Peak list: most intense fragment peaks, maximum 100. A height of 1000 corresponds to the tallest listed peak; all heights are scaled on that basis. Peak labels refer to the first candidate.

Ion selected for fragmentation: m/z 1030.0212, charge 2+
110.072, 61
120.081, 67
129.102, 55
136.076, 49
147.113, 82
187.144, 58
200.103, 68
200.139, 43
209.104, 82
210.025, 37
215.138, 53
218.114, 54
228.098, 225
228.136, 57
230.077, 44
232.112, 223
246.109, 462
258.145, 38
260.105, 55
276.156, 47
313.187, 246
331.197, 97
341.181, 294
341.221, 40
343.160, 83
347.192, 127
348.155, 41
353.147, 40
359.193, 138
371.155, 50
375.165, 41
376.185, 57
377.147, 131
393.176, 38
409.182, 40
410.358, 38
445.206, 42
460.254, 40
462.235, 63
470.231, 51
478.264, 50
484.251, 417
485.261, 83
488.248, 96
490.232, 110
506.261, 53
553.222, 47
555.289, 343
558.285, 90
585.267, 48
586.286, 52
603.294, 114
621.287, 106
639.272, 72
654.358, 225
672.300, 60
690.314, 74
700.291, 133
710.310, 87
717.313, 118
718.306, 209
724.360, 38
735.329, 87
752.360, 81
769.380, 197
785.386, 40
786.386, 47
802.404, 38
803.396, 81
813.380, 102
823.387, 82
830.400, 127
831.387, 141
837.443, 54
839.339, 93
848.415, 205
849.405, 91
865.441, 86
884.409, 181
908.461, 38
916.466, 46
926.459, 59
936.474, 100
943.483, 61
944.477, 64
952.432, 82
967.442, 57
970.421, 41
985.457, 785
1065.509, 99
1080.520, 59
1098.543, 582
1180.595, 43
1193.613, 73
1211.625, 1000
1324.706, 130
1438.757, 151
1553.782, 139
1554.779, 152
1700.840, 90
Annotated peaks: 1211.63 y11, 985.46 y9, 1098.54 y10, 246.11 b3, 484.25 y4, 555.29 y5, 341.18 b4-H2O, 654.36 y6, 228.10 b3-H2O, 718.31 b7-NH3, 848.42 b8, 769.38 y7, 884.41 y8, 1554.78 y14 isotope, 1438.76 y13, 831.39 b8-NH3, 1553.78 y14, 359.19 b4, 377.15 int. FDN, 1324.71 y12, 347.19 y3, 830.40 b8-H2O, 717.31 b7-H2O, 490.23 int. IFDN, 621.29 b6, 331.20 a4, 488.25 b5-H2O, 1700.84 y15, 735.33 b7, 343.16 int. DNI, 209.10 int. AH, 147.11 y1, 752.36 y7-NH3, 1193.61 y11-H2O, 120.08 F immonium, 944.48 b9-NH3, 943.48 b9-H2O, 110.07 H immonium, 187.14 int. TI-CO, 376.19 int. IFD, 228.14 int. NI, 967.44 y9-H2O, 129.10 y1-H2O, 218.11 a3, 215.14 int. TI, 506.26 b5, 478.26 a5, 276.16 y2, 230.08 int. DN, 200.14 int. NI-CO, 409.18 int. AHAE, 341.22 int. NIL, 258.15 y2-H2O
Candidates, best first: {"SGTIFDNILITDDVAHAEK": 0.99}
Mods: none
Formula: C90H143N23O32
Theoretical neutral mass: 2058.0269 Da
Matched intensity: 72%
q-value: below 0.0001
Neutral mass: 2058.028 Da
Order not shown by the fragments: S1-T3

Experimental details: Sampled organism(s): Dreissena rostriformis bugensis. Sample details: material: digestive gland. The proteins underwent trypsin digestion. Instrument of acquisition: Q Exactive HF-X.